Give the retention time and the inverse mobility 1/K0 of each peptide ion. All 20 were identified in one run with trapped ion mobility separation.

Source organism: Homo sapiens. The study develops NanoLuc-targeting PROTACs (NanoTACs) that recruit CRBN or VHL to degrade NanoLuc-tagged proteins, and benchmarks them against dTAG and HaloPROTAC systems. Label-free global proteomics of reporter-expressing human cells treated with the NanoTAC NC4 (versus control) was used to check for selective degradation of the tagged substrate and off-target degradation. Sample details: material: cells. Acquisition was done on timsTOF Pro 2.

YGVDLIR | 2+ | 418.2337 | 61.7 min | 0.758
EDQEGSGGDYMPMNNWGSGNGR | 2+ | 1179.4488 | 74.5 min | 1.164
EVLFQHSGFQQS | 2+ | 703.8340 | 64.9 min | 0.945
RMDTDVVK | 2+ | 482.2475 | 15.5 min | 0.799
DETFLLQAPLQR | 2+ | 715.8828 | 91.4 min | 0.982
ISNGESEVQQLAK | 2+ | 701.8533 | 52.7 min | 0.960
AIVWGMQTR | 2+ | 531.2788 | 64.4 min | 0.831
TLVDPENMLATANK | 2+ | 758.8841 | 83.2 min | 0.991
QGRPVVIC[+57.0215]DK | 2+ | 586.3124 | 33.5 min | 0.884
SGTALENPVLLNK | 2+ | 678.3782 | 67.2 min | 0.934
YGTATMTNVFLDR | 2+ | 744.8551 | 82.9 min | 1.002
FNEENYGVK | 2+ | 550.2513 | 44.1 min | 0.841
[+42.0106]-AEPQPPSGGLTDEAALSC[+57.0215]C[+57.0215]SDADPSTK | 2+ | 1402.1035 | 84.2 min | 1.334
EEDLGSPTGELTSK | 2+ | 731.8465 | 56.0 min | 0.959
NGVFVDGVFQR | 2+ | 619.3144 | 77.4 min | 0.893
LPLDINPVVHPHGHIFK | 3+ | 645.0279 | 76.0 min | 0.913
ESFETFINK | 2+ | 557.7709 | 69.7 min | 0.845
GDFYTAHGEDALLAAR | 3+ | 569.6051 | 71.9 min | 0.846
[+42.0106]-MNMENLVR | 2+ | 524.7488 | 77.1 min | 0.832
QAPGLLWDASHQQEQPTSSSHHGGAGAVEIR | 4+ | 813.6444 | 63.8 min | 0.952